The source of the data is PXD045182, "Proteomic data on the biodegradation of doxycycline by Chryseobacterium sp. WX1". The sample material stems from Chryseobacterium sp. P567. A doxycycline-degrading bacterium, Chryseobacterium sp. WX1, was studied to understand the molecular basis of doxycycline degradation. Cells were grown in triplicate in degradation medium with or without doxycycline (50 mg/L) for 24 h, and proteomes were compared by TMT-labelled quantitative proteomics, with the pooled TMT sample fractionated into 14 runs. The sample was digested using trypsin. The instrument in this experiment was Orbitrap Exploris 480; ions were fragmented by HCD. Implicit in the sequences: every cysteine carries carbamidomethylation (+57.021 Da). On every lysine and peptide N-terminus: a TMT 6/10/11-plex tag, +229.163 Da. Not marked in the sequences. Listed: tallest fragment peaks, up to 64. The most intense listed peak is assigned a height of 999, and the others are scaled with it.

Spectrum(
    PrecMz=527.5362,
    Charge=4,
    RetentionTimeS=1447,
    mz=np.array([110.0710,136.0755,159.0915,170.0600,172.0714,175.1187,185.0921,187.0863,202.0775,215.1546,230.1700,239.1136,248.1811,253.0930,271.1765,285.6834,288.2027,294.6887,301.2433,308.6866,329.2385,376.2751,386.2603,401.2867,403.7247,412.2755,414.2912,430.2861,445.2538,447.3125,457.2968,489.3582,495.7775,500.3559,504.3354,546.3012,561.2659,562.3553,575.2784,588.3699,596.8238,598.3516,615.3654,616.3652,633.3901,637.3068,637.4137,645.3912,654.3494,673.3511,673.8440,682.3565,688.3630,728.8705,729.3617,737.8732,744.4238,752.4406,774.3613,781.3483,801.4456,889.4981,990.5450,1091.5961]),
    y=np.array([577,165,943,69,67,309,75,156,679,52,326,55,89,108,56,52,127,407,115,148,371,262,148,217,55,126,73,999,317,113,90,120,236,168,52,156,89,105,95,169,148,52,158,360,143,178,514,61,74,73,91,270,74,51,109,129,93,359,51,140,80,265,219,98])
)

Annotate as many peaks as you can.
m/z 110.0710: imm. H
m/z 159.0915: imm. W
m/z 172.0714: int GN
m/z 175.1187: y1
m/z 230.1700: cleaved tag
m/z 239.1136: int TH
m/z 253.0930: int HD
m/z 271.1765: y2-NH3
m/z 288.2027: y2
m/z 301.2433: a1
m/z 329.2385: b1
m/z 401.2867: y3
m/z 412.2755: b2-H2O
m/z 430.2861: b2
m/z 445.2538: y7++
m/z 495.7775: y8++
m/z 500.3559: y4
m/z 546.3012: y9++
m/z 588.3699: a3
m/z 596.8238: y10++
m/z 598.3516: b3-H2O
m/z 616.3652: b3
m/z 637.4137: y5
m/z 673.3511: y12-H2O++
m/z 673.8440: y12-NH3++
m/z 682.3565: y12++
m/z 737.8732: y13-NH3++
m/z 744.4238: b4
m/z 752.4406: y6
m/z 801.4456: b5
m/z 889.4981: y7
m/z 990.5450: y8
m/z 1091.5961: y9

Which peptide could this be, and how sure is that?
VTWQGNTTTHDHVILR
Estimated probability: 99%

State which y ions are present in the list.
y1, y2, y3, y4, y5, y6, y7, y8, y9, y10 and y12.

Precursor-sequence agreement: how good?
We calculate m/z 527.5366, so the error is -0.8 ppm.

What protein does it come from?
Outer membrane protein assembly factor BamA (bamA, A0AAD1DVB8, Chryseobacterium indologenes), residues 388 to 403 (not unique: other genes encoding it, 1).